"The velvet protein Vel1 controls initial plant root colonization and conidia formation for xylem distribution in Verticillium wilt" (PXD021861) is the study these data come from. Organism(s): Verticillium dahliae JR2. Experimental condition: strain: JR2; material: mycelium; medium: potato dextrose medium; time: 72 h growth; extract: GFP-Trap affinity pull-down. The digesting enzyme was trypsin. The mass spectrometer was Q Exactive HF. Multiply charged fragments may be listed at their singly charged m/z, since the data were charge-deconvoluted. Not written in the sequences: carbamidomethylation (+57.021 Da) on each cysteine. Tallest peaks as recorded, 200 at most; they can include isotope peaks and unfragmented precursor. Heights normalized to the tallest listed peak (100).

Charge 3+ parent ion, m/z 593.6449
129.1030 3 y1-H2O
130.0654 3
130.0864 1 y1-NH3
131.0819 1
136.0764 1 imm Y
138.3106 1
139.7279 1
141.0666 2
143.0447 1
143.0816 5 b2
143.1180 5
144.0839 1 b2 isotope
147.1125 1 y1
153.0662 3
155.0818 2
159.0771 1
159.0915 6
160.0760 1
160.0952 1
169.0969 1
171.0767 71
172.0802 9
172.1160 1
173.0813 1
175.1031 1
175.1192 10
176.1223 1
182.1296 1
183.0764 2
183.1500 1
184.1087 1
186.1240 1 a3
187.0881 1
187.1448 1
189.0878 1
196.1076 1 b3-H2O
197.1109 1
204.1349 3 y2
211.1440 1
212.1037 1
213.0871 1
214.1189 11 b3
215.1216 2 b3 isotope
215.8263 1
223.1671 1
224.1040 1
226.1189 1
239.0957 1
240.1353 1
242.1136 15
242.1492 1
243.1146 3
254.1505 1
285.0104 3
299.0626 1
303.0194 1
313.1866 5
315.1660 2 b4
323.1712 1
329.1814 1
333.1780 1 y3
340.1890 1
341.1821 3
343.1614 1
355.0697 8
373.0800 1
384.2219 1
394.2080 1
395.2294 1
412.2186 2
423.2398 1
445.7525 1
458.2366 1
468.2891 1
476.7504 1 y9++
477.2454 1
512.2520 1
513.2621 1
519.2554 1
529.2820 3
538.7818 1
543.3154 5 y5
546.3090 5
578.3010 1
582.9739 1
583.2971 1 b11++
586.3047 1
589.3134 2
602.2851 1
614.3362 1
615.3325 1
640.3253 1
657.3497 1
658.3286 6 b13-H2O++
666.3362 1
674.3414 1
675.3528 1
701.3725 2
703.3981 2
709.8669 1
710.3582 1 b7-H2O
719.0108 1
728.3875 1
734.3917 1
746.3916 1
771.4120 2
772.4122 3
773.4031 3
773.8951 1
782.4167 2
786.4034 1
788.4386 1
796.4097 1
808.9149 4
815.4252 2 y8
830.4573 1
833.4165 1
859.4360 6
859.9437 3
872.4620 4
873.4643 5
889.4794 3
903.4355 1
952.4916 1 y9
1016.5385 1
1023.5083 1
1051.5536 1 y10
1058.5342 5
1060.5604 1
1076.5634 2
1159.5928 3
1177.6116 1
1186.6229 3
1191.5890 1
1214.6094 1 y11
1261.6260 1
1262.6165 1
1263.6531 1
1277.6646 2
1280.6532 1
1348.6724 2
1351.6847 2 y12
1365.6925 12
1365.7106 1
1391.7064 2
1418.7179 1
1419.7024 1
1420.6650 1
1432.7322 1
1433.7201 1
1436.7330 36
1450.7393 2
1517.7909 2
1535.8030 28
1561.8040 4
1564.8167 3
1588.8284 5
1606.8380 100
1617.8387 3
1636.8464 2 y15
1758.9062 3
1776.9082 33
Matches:
1. AAATLHYVHNSAPLEGK (high)
Bonds covered: 13 of 16; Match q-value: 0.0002; Neutral mass: 1777.913 Da